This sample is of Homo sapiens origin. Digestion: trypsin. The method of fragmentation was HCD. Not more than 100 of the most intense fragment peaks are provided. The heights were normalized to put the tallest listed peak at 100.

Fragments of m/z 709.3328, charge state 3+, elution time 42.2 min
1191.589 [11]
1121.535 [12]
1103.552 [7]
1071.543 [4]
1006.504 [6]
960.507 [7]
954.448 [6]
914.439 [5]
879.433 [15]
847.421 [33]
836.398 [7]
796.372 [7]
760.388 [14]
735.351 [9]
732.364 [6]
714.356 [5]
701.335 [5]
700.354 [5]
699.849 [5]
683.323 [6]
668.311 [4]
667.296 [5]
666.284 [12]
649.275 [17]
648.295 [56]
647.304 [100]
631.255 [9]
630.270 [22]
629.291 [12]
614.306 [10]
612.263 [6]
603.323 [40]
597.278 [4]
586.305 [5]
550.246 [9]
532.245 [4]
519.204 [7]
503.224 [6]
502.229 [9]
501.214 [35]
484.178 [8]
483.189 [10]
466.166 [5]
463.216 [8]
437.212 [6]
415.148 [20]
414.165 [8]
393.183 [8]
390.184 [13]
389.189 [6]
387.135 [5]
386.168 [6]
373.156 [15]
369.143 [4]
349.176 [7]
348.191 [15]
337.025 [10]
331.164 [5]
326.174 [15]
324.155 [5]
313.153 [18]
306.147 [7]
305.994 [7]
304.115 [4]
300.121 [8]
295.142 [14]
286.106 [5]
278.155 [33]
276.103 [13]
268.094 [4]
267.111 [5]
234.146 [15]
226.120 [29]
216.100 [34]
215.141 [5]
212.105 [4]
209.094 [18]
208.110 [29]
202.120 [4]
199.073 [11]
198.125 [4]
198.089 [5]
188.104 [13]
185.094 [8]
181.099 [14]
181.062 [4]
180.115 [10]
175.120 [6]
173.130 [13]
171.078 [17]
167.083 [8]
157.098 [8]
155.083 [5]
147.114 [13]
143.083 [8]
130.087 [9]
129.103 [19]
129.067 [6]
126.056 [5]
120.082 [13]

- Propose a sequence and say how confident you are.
  NTSTDFPQM(+15.99)QLSLPSDNSK - very strong

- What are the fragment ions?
  F immonium 120.082 | y1-H2O 129.103 | y1-NH3 130.087 | y1 147.114 | a2 188.104 | b2-H2O 198.089 | b2-NH3 199.073 | b2 216.100 | y2 234.146 | y5-NH3++ 267.111 | b3-NH3 286.106 | int(PSD) 300.121 | int(STD) 304.115 | y6++ 324.155 | y3-NH3 331.164 | y3 348.191 | int(PQM(+15.99)) 373.156 | b4-H2O 386.168 | int(M(+15.99)QL) 389.189 | int(PSDN) 414.165 | y4 463.216 | int(PQM(+15.99)Q) 501.214 | b5 519.204 | y5-H2O 532.245 | y5 550.246 | y6-H2O 629.291 | y6-NH3 630.270 | y6 647.304 | b6 666.284 | int(PQM(+15.99)QLS) 701.335 | y7 760.388 | y8 847.421 | y9 960.507 | y10-NH3 1071.543

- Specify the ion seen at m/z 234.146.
  m/z 234.146 is labelled y2, which refers to the last 2 residues (SK), charge 1+.

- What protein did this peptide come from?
  DNA replication ATP-dependent helicase/nuclease DNA2 (DNA2, P51530), residues 228 to 246.

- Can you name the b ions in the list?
  b2, b5 and b6.

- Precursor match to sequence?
  The theoretical m/z is 709.3284, which gives an error of +6.2 ppm.